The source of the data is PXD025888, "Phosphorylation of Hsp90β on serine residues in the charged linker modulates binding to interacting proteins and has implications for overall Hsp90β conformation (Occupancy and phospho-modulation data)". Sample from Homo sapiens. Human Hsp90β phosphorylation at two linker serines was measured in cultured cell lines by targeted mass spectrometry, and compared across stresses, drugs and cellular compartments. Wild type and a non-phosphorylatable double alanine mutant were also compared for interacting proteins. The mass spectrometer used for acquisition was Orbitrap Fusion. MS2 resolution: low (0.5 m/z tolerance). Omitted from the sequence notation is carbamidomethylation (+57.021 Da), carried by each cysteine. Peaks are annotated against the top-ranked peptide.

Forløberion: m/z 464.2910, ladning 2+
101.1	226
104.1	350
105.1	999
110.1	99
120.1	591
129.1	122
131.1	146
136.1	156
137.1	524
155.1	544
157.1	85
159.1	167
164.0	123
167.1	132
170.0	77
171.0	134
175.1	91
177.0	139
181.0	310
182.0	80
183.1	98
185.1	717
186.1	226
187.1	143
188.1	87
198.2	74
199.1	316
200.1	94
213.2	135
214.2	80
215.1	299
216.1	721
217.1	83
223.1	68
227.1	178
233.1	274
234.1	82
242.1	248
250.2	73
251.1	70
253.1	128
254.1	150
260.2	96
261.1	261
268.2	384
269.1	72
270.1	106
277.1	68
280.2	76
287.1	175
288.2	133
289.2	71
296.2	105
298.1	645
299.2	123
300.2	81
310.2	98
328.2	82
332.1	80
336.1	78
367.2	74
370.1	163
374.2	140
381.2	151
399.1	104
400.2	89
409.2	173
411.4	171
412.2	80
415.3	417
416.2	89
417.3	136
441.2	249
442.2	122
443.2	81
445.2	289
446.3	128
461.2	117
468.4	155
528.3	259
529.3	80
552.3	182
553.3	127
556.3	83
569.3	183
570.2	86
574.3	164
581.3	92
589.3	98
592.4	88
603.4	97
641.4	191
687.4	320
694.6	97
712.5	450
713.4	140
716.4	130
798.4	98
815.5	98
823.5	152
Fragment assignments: 216.1 (b2), 120.1 (F immonium), 155.1 (y1), 137.1 (y1-H2O), 712.5 (y6), 415.3 (y3), 268.2 (y2), 528.3 (y4), 641.4 (y5), 287.1 (b3), 823.5 (y7-NH3), 713.4 (y6+i), 270.1 (b3-NH3), 416.2 (y3+i), 529.3 (y4+i), 198.2 (b2-H2O), 250.2 (y2-H2O)
First choice: SQALLFIK(+8)
Certainty: 99%
Error: -0.7 ppm
Matched intensity: 27%
Backbone bonds with an ion: 6 of 7